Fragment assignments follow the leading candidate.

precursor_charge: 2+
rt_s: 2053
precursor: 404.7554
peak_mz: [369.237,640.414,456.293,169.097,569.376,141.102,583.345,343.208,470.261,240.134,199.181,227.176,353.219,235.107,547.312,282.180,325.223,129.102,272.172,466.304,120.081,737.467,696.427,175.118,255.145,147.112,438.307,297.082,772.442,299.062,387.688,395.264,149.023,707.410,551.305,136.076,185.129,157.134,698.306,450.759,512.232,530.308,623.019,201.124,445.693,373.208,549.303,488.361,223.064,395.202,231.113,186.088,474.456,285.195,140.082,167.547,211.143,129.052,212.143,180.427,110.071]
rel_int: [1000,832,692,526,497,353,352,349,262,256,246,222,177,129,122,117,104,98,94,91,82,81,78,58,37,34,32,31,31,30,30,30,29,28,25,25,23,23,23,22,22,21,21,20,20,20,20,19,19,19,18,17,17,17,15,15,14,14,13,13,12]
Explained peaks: 141.102 -> a2, 157.134 -> int. AL-CO, 169.097 -> b2, 175.118 -> y1, 185.129 -> int. AL, 199.181 -> int. LL-CO, 227.176 -> int. LL, 240.134 -> b3, 255.145 -> y2-NH3, 272.172 -> y2, 282.180 -> int. PAL, 285.195 -> y5++, 325.223 -> a4, 343.208 -> y3, 353.219 -> b4, 369.237 -> y7++, 395.264 -> int. PALL, 438.307 -> a5, 456.293 -> y4, 466.304 -> b5, 569.376 -> y5, 640.414 -> y6, 737.467 -> y7
Proposed sequence: APALLAPR
P(correct): 0.99
Next best: n/a
Modified residues: none | Calculated monoisotopic mass: 807.4967 Da | Explained intensity: 77% | Cleavages seen: 7 of 7 | Order taken from the database: none

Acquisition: This sample is of Homo sapiens origin. The fragments were produced by HCD.